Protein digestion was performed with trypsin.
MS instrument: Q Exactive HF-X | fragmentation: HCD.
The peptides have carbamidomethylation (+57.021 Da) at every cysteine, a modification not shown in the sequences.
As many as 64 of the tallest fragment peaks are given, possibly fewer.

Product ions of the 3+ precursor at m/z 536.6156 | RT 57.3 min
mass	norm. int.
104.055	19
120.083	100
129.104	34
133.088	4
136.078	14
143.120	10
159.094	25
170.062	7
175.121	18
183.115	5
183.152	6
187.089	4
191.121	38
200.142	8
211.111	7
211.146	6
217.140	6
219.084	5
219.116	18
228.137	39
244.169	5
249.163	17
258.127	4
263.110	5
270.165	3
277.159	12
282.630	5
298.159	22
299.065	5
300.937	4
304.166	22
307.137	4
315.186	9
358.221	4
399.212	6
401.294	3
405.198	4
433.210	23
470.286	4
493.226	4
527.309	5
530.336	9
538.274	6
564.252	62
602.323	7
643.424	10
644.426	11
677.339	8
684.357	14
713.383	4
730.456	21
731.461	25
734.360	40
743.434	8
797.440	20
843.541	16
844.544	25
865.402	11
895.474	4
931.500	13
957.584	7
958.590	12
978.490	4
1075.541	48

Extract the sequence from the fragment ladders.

The precursor at m/z 536.6156, charge 3+, has a neutral mass of 1606.825 Da.

For the y series, read from the C-terminus and start from water plus a proton (19.018):
y1 175.121: +156.103 = R
y2 304.166: +129.045 = E
y3 433.210: +129.044 = E
y4 564.252: +131.042 = M
y5 677.339: +113.087 = L/I
y6 734.360: +57.021 = G
y7 865.402: +131.042 = M
y8 978.490: +113.088 = L/I
y9 1075.541: +97.051 = P
What is left from the last y ion to MH+: 532.29 = a stretch that the mass alone does not identify

b ladder (N-terminus first), start = proton (1.007):
b2 219.116: +218.109 = possibly A + F (order not shown)
b3 405.198: +186.082 = W
b? 743.434: +338.236 = a stretch that the mass alone does not identify
b? 931.500: +188.066 = possibly G + M, or S + T (order not shown)

Joining the ladders at b 405.198 and y 1075.541: 128.10 = K

These steps get as far as [218.109 Da]WKPLMGLMEER, leaving the gaps open. Any L could be I.

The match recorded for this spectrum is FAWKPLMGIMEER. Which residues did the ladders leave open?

Gap 218.109 -> FA (218.106)
Calculated mass 1606.800 Da; observed 1606.825 Da.

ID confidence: 99%
Fragment annotation: 104.055 -> imm(M) | 120.083 -> imm(F) | 159.094 -> imm(W) | 175.121 -> y1 | 183.152 -> internal PL-CO | 191.121 -> a2 | 211.146 -> internal PL | 219.116 -> b2 | 258.127 -> internal AW | 282.630 -> y4++ | 304.166 -> y2 | 315.186 -> internal WK | 399.212 -> internal PLMG | 405.198 -> b3 | 433.210 -> y3 | 470.286 -> internal KPLM | 538.274 -> y9++ | 564.252 -> y4 | 602.323 -> y10++ | 677.339 -> y5 | 734.360 -> y6 | 743.434 -> b6 | 865.402 -> y7 | 931.500 -> b8 | 978.490 -> y8 | 1075.541 -> y9
Looks chimeric with: INLSIELLR [z=2] - 228.137 -> b2 | 401.294 -> y3 | 530.336 -> y4 | 643.424 -> y5 | 730.456 -> y6 | 843.541 -> y7 | 957.584 -> y8